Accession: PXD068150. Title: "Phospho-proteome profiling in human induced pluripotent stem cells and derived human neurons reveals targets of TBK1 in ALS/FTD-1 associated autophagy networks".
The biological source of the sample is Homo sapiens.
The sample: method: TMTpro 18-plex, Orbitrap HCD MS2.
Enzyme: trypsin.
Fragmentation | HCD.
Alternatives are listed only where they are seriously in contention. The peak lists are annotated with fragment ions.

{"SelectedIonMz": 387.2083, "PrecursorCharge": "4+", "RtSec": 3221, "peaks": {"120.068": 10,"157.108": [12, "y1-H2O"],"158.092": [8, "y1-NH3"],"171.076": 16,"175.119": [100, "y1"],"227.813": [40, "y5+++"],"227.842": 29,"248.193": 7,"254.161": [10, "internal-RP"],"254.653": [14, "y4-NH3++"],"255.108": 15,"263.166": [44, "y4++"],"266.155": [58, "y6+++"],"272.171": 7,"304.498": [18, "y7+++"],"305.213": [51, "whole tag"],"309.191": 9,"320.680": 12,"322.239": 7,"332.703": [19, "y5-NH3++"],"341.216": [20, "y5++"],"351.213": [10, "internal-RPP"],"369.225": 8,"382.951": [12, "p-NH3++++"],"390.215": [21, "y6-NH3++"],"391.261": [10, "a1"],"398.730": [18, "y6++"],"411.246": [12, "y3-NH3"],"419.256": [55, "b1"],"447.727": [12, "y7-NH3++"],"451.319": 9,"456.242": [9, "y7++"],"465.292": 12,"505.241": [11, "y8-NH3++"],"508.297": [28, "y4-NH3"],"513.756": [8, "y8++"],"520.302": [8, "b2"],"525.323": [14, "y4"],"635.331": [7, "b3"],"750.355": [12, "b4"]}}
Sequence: [TMTpro]-NTDDDRPPRR
Estimated confidence: high
PTMs: a TMTpro tag on the N-terminus; Calculated monoisotopic mass: 1544.7980 Da; Matched intensity: 82%; Bond coverage: 7 of 9; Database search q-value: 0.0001; Precursor neutral mass: 1544.804 Da; Residues the ladder does not order: P7-R9